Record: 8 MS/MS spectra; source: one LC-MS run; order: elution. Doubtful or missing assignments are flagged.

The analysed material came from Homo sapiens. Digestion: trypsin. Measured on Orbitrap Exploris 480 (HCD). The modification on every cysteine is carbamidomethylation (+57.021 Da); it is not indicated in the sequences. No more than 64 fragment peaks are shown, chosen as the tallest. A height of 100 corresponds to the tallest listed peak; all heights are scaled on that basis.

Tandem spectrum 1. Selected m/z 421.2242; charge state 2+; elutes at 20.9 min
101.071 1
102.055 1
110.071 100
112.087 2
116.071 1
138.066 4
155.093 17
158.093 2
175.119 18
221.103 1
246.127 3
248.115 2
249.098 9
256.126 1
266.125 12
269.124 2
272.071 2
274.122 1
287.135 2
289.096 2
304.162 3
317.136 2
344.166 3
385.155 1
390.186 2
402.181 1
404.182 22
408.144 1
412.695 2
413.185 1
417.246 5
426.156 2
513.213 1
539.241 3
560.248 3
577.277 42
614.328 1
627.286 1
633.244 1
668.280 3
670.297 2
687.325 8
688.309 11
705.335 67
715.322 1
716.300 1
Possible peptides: no peptide assigned

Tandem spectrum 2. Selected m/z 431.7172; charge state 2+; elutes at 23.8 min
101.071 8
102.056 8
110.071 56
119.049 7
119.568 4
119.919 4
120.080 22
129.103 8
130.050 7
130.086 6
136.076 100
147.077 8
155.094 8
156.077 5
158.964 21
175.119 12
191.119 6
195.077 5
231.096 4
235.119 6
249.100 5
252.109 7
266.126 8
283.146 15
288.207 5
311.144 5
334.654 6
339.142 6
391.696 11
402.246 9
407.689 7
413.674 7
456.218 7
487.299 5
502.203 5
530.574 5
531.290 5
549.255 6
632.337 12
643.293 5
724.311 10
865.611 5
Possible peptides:
#1 ETTENIR 90%
Fragment annotation:
175.119  y(1)
632.337  y(5)
402.246  y(3)
102.056  a(1)
531.290  y(4)
288.207  y(2)
231.096  b(2)

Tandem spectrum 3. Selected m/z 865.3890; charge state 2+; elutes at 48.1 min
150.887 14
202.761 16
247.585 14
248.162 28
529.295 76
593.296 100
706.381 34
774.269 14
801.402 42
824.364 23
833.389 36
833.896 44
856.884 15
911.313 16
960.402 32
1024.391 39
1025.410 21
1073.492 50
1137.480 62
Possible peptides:
#1 CVDDHM(+15.99)HLIPTM(+15.99)TK 90%
Fragment annotation:
593.296  y(5)
529.295  y(5)-CH4SO
1137.480  b(9)
833.896  precursor-CH4SO++ isotope
1024.391  b(8)
833.389  precursor-CH4SO++
706.381  y(6)
960.402  b(8)-CH4SO
248.162  y(2)
911.313  b(7)
856.884  precursor-NH3++

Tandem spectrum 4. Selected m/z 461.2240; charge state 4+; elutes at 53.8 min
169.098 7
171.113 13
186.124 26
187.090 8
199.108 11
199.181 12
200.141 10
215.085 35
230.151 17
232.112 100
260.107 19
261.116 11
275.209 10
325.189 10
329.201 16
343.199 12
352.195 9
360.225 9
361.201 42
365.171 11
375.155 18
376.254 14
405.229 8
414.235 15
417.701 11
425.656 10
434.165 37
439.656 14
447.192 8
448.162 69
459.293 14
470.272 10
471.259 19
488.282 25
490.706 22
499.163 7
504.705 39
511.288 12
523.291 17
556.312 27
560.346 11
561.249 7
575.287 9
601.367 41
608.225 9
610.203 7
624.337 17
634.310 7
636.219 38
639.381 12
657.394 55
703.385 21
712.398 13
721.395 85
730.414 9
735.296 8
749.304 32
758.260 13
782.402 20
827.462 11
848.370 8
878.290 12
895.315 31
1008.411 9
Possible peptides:
#1 CVDDHMHLIPTM(+15.99)TKK 99%
Fragment annotation:
232.112  a(2)
721.395  y(6)
448.162  b(7)++
657.394  y(6)-CH4SO
361.201  y(6)++
504.705  b(8)++
895.315  b(7)
703.385  y(6)-H2O
260.107  b(2)
523.291  y(4)
230.151  int. TK
624.337  y(5)
329.201  y(6)-CH4SO++
459.293  y(4)-CH4SO
376.254  y(3)
171.113  int. PT-CO
758.260  b(6)
199.108  int. PT
275.209  y(2)
1008.411  b(8)
575.287  int. PTM(+15.99)TK
352.195  y(6)-H2O++
447.192  int. PTM(+15.99)T
848.370  b(14)++
561.249  b(9)++
499.163  int. DDHM

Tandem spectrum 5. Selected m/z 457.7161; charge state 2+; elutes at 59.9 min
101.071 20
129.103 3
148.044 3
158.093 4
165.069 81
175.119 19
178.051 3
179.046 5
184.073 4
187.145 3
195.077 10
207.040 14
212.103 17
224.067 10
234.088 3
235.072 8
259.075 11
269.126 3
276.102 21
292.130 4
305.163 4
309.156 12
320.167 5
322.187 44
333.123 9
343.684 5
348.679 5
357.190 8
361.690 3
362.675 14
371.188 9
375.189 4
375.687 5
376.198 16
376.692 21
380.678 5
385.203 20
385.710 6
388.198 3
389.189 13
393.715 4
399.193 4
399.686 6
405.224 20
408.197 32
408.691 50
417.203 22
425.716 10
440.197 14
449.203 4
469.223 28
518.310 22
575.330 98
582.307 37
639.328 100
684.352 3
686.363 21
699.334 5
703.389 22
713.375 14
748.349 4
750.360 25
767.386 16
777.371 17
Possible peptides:
#1 M(+15.99)QGLM(+15.99)FR 99%
Fragment annotation:
639.328  y(5)
575.330  y(5)-CH4SO
322.187  y(2)
582.307  y(4)
408.197  int. LM(+15.99)F
469.223  y(3)
750.360  y(6)-NH3
518.310  y(4)-CH4SO
703.389  y(6)-CH4SO
276.102  b(2)
101.071  Imm-Q
405.224  y(3)-CH4SO
175.119  y(1)
212.103  b(2)-CH4SO
767.386  y(6)
259.075  b(2)-NH3
425.716  precursor-CH4SO++
333.123  b(3)
375.687  y(6)-NH3++
320.167  y(5)++
305.163  y(2)-NH3
158.093  y(1)-NH3
449.203  precursor-NH3++
269.126  b(3)-CH4SO

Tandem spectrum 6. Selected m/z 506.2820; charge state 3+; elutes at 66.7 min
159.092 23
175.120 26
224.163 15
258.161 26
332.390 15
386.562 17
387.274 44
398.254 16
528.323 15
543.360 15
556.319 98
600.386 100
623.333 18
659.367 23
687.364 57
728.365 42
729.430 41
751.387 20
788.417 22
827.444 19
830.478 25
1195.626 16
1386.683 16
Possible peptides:
#1 RLQSAMTEGGVVLR 99%
Fragment annotation:
600.386  y(6)
556.319  b(5)
687.364  b(6)
387.274  y(3)
729.430  y(7)
175.120  y(1)
830.478  y(8)
659.367  a(6)
788.417  b(7)
398.254  b(3)
543.360  y(5)

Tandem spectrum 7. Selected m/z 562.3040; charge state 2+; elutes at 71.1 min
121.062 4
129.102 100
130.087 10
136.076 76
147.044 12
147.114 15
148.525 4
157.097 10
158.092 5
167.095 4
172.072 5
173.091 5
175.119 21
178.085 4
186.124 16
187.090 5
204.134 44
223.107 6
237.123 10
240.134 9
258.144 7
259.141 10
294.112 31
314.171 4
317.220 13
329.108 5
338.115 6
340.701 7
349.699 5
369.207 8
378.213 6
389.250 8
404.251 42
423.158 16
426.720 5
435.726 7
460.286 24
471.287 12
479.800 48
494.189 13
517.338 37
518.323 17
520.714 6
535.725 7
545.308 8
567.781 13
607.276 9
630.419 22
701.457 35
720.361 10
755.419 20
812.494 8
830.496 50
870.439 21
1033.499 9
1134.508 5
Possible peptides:
#1 KEFSDLEKK 35%
#2 another sequence or form 65%
Fragment annotation:
129.102  y(1)-H2O
404.251  y(3)
517.338  y(4)
147.114  y(1)
720.361  b(6)
130.087  y(1)-NH3
240.134  b(2)-H2O
607.276  b(5)
258.144  b(2)

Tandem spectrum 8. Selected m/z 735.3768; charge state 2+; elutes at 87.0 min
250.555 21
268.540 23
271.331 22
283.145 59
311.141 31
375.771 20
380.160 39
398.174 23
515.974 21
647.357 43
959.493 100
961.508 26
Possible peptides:
#1 FYSLPQSPQQFK 90%
Fragment annotation:
959.493  y(8)
283.145  a(2)
647.357  y(5)
380.160  b(3)-H2O
311.141  b(2)
398.174  b(3)